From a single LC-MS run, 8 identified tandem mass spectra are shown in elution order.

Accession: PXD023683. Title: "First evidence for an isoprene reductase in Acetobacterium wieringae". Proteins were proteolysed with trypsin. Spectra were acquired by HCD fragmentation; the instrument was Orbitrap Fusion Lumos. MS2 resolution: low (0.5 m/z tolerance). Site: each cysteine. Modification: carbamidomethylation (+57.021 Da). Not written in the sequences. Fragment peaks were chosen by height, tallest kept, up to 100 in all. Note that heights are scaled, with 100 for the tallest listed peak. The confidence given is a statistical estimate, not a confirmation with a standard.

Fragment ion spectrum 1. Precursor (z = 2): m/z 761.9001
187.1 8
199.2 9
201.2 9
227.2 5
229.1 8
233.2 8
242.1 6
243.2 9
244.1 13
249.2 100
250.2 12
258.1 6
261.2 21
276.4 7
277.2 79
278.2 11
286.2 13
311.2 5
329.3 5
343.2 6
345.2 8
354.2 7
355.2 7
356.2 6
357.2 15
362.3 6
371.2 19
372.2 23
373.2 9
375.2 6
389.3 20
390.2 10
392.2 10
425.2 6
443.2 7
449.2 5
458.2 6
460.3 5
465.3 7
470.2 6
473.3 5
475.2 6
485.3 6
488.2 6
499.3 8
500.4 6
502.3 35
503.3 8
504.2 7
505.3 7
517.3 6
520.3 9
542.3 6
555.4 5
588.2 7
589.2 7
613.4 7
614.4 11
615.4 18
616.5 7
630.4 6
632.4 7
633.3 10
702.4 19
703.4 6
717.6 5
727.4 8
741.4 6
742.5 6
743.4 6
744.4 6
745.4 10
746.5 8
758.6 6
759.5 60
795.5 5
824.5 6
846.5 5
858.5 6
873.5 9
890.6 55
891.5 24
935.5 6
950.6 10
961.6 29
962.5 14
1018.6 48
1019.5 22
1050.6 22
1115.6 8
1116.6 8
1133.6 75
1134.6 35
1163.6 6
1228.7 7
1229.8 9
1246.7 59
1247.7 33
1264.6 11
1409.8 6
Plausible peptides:
* LYLDGAMGSLLQNK, probability 99%
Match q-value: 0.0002
Annotated peaks:
249.2 → a2
277.2 → b2
1133.6 → y11
759.5 → y7
1246.7 → y12
890.6 → y8
1018.6 → y10
502.3 → y4
1247.7 → y12 isotope
961.6 → y9
891.5 → y8 isotope
372.2 → y3-NH3 or b3-H2O
1019.5 → y10 isotope
261.2 → y2
389.3 → y3
371.2 → y3-H2O or y7-H2O^2+
702.4 → y6
615.4 → y5 or b6-H2O
962.5 → y9 isotope
244.1 → y2-NH3
633.3 → b6
243.2 → y2-H2O
873.5 → y8-NH3
1229.8 → y12-NH3
1116.6 → b11-H2O or y11-NH3
503.3 → y4 isotope
1115.6 → y11-H2O
505.3 → b4
1228.7 → y12-H2O
485.3 → y4-NH3
742.5 → y7-NH3
703.4 → y6 isotope
362.3 → a3
741.4 → y7-H2O
1409.8 → y13

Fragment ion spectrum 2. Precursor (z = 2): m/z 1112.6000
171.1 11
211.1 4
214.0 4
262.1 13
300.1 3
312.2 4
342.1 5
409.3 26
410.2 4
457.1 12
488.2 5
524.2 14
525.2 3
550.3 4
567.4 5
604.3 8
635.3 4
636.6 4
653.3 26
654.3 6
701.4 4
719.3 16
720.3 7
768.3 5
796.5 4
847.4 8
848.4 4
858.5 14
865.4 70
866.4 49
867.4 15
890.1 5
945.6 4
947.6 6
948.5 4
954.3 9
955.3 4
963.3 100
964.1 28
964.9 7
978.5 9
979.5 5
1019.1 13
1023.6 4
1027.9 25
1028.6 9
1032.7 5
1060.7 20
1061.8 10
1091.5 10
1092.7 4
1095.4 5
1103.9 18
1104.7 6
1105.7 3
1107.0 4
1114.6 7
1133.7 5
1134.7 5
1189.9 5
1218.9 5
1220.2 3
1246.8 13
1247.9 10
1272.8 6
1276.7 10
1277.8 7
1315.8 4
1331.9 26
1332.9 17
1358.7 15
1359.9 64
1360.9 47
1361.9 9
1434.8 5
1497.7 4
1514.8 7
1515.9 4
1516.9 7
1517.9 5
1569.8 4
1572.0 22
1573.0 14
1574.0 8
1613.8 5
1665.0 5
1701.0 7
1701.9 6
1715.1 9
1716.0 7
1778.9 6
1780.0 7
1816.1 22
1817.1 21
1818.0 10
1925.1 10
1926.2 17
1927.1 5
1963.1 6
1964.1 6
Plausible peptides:
* GIEPITVRPGILLPDEDFDK, probability 99%
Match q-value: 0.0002
Annotated peaks:
963.3 → y17^2+
865.4 → y7
1359.9 → b13
866.4 → y7 isotope
1360.9 → b13 isotope
409.3 → y3
653.3 → y5
1027.9 → y18^2+
1572.0 → b15
1816.1 → b17
1817.1 → b17 isotope
1103.9 → precursor-H2O^2+
1358.7 → y12
1573.0 → b15 isotope
524.2 → y4
1246.8 → b12
262.1 → y2
171.1 → b2
1247.9 → b12 isotope
1091.5 → y9
1925.1 → y17
978.5 → y8
1715.1 → y15
847.4 → y7-H2O
1716.0 → y15 isotope
1701.0 → b16
1514.8 → y13
1701.9 → b16 isotope
1964.1 → b18 isotope
654.3 → y5 isotope
1963.1 → b18
1133.7 → b11
1613.8 → y14
979.5 → y8 isotope
1134.7 → b11 isotope
768.3 → y6
635.3 → y5-H2O
1515.9 → y13 isotope
945.6 → b9-H2O
1497.7 → y13-NH3
410.2 → y3 isotope
1092.7 → y9 isotope
300.1 → b3
525.2 → y4 isotope

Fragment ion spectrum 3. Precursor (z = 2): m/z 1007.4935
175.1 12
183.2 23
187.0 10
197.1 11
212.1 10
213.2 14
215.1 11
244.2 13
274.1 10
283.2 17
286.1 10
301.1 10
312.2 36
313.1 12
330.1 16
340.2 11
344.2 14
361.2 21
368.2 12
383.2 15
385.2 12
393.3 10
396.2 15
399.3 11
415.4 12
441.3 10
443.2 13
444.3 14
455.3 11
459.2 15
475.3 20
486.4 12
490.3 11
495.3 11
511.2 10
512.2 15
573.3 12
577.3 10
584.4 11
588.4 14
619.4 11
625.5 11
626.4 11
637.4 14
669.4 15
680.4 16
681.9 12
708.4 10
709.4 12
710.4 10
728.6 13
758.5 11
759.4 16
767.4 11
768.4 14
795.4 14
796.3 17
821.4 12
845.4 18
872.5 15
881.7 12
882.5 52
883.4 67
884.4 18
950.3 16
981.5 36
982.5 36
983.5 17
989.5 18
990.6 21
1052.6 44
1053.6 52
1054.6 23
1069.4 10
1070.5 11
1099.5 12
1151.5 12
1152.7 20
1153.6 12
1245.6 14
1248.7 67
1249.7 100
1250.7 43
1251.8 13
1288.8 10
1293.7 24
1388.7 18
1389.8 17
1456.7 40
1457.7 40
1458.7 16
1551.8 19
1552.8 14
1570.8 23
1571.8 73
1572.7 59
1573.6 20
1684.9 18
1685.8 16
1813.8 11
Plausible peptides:
* DPIHYTGMILDNALNNGR, probability 90%
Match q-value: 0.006
Annotated peaks:
1551.8 → y14
1388.7 → y13
1389.8 → y13 isotope
213.2 → b2
1552.8 → y14 isotope
443.2 → y4-NH3
175.1 → y1
709.4 → b6-H2O
1099.5 → y10
573.3 → y5
215.1 → y2-NH3
758.5 → y7
626.4 → b5 or y6-H2O

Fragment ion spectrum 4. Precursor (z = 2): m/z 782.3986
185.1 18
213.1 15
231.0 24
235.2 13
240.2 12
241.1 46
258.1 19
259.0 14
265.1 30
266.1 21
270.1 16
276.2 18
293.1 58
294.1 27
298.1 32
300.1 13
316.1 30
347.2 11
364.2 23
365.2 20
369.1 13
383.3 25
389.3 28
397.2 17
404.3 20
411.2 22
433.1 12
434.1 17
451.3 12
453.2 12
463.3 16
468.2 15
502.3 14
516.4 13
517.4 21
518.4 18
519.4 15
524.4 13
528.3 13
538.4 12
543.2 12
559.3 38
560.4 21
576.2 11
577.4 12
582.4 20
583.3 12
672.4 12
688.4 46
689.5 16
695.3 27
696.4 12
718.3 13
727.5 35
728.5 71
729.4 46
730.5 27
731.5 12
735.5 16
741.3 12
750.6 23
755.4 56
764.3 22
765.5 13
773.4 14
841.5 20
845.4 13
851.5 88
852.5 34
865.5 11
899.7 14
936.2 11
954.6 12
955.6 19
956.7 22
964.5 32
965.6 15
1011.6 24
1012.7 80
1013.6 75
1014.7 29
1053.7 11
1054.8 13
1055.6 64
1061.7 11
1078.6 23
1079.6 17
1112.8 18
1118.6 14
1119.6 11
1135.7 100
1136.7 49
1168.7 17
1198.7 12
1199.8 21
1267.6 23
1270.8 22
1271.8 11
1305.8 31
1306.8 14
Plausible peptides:
* EEGLGNLYEGLLEK, probability 99%
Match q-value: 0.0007
Annotated peaks:
1135.7 → y10
851.5 → y7
1136.7 → y10 isotope
688.4 → y6
241.1 → b2-H2O
559.3 → y5
852.5 → y7 isotope
298.1 → b3-H2O
964.5 → y8
1305.8 → y12
316.1 → b3
389.3 → y3
1078.6 → y9
411.2 → b4-H2O
582.4 → b6-H2O
258.1 → y2-H2O
276.2 → y2
1079.6 → y9 isotope
689.5 → y6 isotope
965.6 → y8 isotope
468.2 → b5-H2O
1306.8 → y12 isotope
773.4 → precursor-H2O^2+
1118.6 → y10-NH3
502.3 → y4
1119.6 → y10-NH3 isotope

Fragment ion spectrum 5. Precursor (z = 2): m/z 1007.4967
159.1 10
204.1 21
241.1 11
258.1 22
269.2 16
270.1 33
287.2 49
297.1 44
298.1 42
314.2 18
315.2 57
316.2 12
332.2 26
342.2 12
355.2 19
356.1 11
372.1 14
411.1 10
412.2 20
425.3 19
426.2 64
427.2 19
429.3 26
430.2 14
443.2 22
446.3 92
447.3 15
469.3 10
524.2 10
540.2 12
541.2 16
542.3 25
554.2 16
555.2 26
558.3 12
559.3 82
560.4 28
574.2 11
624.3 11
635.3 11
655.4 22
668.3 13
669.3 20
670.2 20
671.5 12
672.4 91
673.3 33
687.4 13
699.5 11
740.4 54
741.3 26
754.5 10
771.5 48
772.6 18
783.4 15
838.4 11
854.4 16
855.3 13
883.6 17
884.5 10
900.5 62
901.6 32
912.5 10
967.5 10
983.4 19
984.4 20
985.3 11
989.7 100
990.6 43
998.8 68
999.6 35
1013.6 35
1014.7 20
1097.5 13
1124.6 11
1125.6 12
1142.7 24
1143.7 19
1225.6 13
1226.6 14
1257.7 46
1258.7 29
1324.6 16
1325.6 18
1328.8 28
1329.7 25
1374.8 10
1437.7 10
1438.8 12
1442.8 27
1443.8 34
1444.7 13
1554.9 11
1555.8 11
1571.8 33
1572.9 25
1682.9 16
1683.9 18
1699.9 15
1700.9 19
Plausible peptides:
* QWQENADEIEVLLNQGK, probability 99%
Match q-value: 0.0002
Annotated peaks:
446.3 → y4
672.4 → y6
559.3 → y5
998.8 → precursor-H2O^2+
426.2 → b3-NH3
900.5 → y8
315.2 → b2
740.4 → b6-NH3
287.2 → a2
771.5 → y7
1257.7 → y11
297.1 → b2-H2O
1013.6 → y9
673.3 → y6 isotope
1571.8 → y14
901.6 → y8 isotope
1258.7 → y11 isotope
1328.8 → y12
560.4 → y5 isotope
1442.8 → y13
555.2 → b4-NH3
429.3 → y4-NH3
332.2 → y3
741.3 → b6-NH3 isotope
1329.7 → y12 isotope
1572.9 → y14 isotope
542.3 → y5-NH3
1142.7 → y10
443.2 → b3
655.4 → y6-NH3
204.1 → y2
669.3 → b5-NH3
1014.7 → y9 isotope
984.4 → b8-NH3
1700.9 → y15 isotope
427.2 → b3-NH3 isotope
983.4 → b8-H2O
425.3 → b3-H2O
1143.7 → y10 isotope
1325.6 → b11-NH3
314.2 → y3-H2O
772.6 → y7 isotope
854.4 → b7-H2O
1682.9 → b14 or y15-NH3
1324.6 → b11-H2O
554.2 → b4-H2O
1699.9 → y15
447.3 → y4 isotope
1226.6 → b10-NH3
1225.6 → b10-H2O
1097.5 → b9-NH3
668.3 → b5-H2O
1125.6 → y10-NH3
985.3 → b8-NH3 isotope
1124.6 → y10-H2O
1437.7 → b12-H2O
159.1 → imm. W

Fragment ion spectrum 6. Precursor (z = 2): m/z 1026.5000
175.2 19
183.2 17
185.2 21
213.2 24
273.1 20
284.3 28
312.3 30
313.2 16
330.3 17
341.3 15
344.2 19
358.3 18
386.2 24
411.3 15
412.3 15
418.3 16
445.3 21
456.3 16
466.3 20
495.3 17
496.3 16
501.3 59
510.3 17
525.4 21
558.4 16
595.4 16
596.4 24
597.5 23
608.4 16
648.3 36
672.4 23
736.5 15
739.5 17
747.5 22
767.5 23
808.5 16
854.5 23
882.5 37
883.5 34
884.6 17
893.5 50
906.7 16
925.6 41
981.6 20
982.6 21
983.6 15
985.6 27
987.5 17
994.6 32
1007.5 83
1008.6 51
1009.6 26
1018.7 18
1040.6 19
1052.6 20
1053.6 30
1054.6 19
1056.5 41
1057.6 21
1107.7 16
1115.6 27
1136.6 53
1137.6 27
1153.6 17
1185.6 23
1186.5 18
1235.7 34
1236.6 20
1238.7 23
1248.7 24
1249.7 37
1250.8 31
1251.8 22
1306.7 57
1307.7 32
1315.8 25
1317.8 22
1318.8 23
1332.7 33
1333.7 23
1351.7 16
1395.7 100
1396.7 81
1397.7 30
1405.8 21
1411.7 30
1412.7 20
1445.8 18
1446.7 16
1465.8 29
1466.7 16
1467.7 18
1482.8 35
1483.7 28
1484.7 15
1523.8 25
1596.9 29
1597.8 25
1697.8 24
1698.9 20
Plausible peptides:
* VIAATNSPLEAMMQEGSFR, probability 90%
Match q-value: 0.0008
Annotated peaks:
1395.7 → y12
1396.7 → y12 isotope
1056.5 → y9
1482.8 → y13
1596.9 → y14
1465.8 → y13-NH3
1483.7 → y13 isotope
284.3 → b3
985.6 → y8
1597.8 → y14 isotope
1697.8 → y15
213.2 → b2
854.5 → y7
1185.6 → y10
185.2 → a2
1057.6 → y9 isotope
1698.9 → y15 isotope
466.3 → y4
175.2 → y1
1186.5 → y10 isotope
595.4 → y5
1466.7 → y13-NH3 isotope
456.3 → b5
736.5 → b8-H2O

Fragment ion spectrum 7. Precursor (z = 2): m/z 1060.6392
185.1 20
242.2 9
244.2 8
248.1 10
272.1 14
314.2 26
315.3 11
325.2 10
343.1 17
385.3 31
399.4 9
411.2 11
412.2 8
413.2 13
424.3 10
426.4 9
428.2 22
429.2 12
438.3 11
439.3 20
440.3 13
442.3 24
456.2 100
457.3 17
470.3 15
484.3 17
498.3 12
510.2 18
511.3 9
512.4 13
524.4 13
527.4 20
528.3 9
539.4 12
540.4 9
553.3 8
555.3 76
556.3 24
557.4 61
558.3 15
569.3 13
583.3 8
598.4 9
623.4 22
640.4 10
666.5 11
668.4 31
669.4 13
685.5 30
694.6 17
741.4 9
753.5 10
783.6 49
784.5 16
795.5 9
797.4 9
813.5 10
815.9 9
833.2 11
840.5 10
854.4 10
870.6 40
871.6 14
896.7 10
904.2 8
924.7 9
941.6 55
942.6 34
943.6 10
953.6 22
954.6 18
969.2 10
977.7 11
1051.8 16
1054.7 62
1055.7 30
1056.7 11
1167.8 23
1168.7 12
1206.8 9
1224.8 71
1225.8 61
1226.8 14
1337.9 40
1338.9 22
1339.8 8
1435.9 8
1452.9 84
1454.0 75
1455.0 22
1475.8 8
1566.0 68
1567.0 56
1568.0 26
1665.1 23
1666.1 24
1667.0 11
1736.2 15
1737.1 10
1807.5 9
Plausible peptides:
* ALEAAVIDLGIIAGQKPVITK, probability 99%
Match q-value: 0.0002
Annotated peaks:
456.2 → b5
1452.9 → y14
555.3 → b6
1454.0 → y14 isotope
1224.8 → y12
1566.0 → y15
1054.7 → y10
1225.8 → y12 isotope
557.4 → y5
1567.0 → y15 isotope
941.6 → y9
783.6 → y15^2+ or b8
870.6 → y8
1337.9 → y13
942.6 → y9 isotope
385.3 → b4
668.4 → b7
1055.7 → y10 isotope
685.5 → y6
314.2 → b3
1666.1 → y16 isotope
556.3 → b6 isotope
1665.1 → y16
1167.8 → y11
428.2 → a5
953.6 → b10
1338.9 → y13 isotope
527.4 → a6
185.1 → b2
457.3 → b5 isotope
1051.8 → precursor-H2O^2+
558.3 → y5 isotope
1736.2 → y17
871.6 → y8 isotope
669.4 → b7 isotope
1168.7 → y11 isotope
539.4 → y5-H2O
438.3 → b5-H2O
833.2 → y16^2+
896.7 → b9
813.5 → y7
1737.1 → y17 isotope
248.1 → y2
640.4 → a7
1206.8 → y12-H2O
1435.9 → b15
904.2 → y18^2+

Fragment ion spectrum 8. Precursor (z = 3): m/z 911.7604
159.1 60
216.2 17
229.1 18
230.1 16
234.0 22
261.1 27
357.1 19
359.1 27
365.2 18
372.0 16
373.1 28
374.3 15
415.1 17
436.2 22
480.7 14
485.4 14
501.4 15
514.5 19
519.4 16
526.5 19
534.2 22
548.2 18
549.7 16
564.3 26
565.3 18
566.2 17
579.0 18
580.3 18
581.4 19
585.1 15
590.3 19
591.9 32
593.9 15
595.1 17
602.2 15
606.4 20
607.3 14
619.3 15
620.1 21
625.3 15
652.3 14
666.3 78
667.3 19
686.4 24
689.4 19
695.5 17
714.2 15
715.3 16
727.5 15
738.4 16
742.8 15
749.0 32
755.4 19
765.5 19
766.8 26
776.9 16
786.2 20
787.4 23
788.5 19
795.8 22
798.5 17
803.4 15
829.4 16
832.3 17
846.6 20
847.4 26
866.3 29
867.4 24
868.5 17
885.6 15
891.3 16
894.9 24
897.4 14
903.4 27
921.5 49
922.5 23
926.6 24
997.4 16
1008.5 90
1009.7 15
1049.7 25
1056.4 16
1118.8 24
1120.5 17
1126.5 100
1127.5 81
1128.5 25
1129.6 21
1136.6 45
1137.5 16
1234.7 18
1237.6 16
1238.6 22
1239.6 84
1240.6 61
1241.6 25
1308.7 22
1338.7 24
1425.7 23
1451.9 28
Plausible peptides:
* AGWVEHDAMEIWATQSGVVTEAMSK, probability 99%
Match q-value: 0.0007
Annotated peaks:
1126.5 → b10
1008.5 → y10
1239.6 → b11
1127.5 → b10 isotope
666.3 → y6
1240.6 → b11 isotope
159.1 → imm. W
921.5 → y9
1136.6 → y11
749.0 → b13^2+
866.3 → b8
847.4 → y8-NH3
922.5 → y9 isotope
1425.7 → b12
1308.7 → y13
436.2 → y4
765.5 → y7
667.3 → y6 isotope
565.3 → y5
365.2 → y3
216.2 → y2-H2O
997.4 → b9
1137.5 → y11 isotope
1237.6 → y12
619.3 → y12^2+
1009.7 → y10 isotope
652.3 → a6